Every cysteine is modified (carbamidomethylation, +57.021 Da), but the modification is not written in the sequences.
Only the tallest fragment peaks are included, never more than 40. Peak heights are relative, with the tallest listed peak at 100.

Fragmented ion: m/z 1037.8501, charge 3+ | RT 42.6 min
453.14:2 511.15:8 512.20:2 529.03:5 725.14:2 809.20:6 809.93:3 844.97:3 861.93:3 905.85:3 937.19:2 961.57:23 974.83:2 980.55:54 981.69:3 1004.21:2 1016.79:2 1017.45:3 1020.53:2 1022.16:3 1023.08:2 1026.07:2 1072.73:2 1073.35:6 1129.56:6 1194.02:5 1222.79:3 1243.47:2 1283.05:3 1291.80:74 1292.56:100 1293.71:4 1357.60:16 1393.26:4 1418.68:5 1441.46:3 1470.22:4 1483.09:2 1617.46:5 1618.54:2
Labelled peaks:
| m/z | ion |
|---|---|
| 844.97 | y15^2 |
| 1073.35 | y20^2 |
| 1129.56 | y21^2 |
| 1194.02 | y22^2 |
| 1243.47 | y23^2 |
| 1292.56 | y24^2 |
| 861.93 | y24^3 |
| 1357.60 | y25^2 |
| 1393.26 | y26^2 |
| 961.57 | y27^3 |
| 1470.22 | y28^2 |
| 980.55 | y28^3 |
| 1418.68 | b28^2 |
| 511.15 | b6-H2O |
| 512.20 | b6-H2O isotope |
Best candidate: TAGPAMPVEITGLNAAPQAGDHFVVFEDEK
Confidence: 99%
Could also be: none
PTMs: none; Elemental formula: C138H211N35O45S; Theoretical neutral mass: 3110.5019 Da; Precursor mass error: +8.5 ppm; Bond coverage: 11 of 29; Organism: Trichococcus patagoniensis; Residues whose order the peaks leave open: T1-A2, T11-A15, A16-D28, E29-K30

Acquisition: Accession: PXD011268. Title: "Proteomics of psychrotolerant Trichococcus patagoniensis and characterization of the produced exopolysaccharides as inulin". The sample was obtained from Trichococcus patagoniensis. Recorded for this sample: strain: DSM 18806T; material: cells; treatment: growth at 0 °C; extract: French press lysate, in-gel tryptic digest; fraction: gel slice b. Protein digestion was performed with trypsin. MS2 spectra: CID, acquired on LTQ Orbitrap. Fragment tolerance: 0.5 m/z.